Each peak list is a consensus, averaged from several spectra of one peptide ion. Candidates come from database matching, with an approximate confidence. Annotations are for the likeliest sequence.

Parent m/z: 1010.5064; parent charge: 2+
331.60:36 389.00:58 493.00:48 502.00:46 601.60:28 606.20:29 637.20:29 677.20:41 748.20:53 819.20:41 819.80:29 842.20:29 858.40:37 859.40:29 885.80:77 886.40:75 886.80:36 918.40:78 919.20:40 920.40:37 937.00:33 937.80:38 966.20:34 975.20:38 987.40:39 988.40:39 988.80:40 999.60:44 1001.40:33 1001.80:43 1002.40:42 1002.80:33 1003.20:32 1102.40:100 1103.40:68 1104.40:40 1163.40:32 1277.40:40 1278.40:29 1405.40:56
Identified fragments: 389.00 = b4, 493.00 = y4, 502.00 = b5, 601.60 = b11 2+, 606.20 = y5, 637.20 = b12 2+, 677.20 = y6, 748.20 = y7, 819.20 = y8, 819.80 = b16-NH3 2+ or b16-H2O 2+, 858.40 = b8, 885.80 = b17 2+, 918.40 = y9, 987.40 = b9, 1001.40 = precursor-H2O 2+, 1102.40 = b10, 1103.40 = b10 13C, 1277.40 = y12, 1278.40 = y12 13C, 1405.40 = y13
Best candidate: (ac)-AFAGILKDEDVAAALKDC(cam)A
Probability correct: 0.99
Elemental formula: C88H142N22O30S
Theoretical neutral mass: 2018.9983 Da
Share of listed intensity explained: 55%
From protein: Parvalbumin-2 (pvalb2, Q9I8V0)
Residues: 2-20
Residues the ladder does not order: A1-G4, K16-D17, C18-A19

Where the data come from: Sample from Danio rerio. How were the ions fragmented? By CID. Fragment masses are of low resolution, good to about 0.5 m/z.